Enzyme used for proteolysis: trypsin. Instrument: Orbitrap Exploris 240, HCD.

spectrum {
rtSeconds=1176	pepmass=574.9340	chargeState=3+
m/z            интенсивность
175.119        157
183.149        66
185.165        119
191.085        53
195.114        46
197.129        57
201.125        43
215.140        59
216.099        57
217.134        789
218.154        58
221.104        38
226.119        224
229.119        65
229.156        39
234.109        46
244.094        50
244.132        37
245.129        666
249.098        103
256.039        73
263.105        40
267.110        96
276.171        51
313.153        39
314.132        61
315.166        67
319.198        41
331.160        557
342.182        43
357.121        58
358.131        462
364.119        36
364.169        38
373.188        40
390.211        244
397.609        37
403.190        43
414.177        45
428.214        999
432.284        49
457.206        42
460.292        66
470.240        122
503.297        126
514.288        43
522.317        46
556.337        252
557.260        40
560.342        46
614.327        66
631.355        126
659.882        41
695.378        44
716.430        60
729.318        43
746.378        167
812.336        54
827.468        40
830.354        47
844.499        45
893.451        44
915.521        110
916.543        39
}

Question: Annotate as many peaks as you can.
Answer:
175.12	y1
390.21	y3
503.30	y4
631.36	y5
746.38	y6
893.45	y7
267.11	b2
414.18	b3
830.35	b8
373.19	y3-17
614.33	y5-17
249.10	b2-18
812.34	b8-18

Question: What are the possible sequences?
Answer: EHFSNGGTFDQISQR
Conf.: 99%
Probable co-eluting peptide: M[+15.9949]AYKGSVDNGAFKAQGVQLTAK, 4+, precursor 575.80. Ions: y3 319.20, y4 432.28, y5 560.34, y7 716.43